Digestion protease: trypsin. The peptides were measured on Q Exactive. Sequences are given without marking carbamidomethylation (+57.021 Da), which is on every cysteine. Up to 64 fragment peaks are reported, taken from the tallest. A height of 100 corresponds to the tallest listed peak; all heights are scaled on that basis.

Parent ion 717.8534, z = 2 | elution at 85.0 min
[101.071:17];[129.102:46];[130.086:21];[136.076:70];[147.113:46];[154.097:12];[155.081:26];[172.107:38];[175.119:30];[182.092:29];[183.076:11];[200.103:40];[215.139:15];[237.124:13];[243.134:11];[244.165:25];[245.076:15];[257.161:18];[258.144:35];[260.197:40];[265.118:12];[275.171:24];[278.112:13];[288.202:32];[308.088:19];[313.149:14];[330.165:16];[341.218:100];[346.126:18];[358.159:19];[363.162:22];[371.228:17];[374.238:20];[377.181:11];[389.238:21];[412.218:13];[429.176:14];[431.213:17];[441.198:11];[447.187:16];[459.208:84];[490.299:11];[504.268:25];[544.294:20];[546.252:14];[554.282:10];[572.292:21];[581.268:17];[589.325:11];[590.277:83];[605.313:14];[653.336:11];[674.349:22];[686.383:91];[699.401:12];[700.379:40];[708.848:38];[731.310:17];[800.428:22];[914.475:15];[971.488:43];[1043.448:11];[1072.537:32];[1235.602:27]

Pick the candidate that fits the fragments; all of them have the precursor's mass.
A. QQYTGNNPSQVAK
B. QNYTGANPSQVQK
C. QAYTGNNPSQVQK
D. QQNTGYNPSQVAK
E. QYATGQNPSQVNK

C, that is, QAYTGNNPSQVQK. Match counts for b and y ions: 2 for A, 6 for B, 12 for C, 1 for D and 6 for E.

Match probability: 99%
Fragment assignments: 101.071 is a1; 129.102 is y1-H2O; 130.086 is y1-NH3; 136.076 is imm. Y; 147.113 is y1; 172.107 is a2; 182.092 is b2-H2O; 183.076 is b2-NH3; 200.103 is b2; 237.124 is internal YT-CO; 257.161 is y2-H2O; 258.144 is y2-NH3; 265.118 is internal YT; 275.171 is y2; 313.149 is internal PSQ; 363.162 is b3; 374.238 is y3; 412.218 is internal PSQV; 447.187 is b4-NH3; 589.325 is y5; 686.383 is y6; 708.848 is precursor-H2O++; 731.310 is b7-H2O; 800.428 is y7; 914.475 is y8; 971.488 is y9; 1043.448 is b10-H2O; 1072.537 is y10; 1235.602 is y11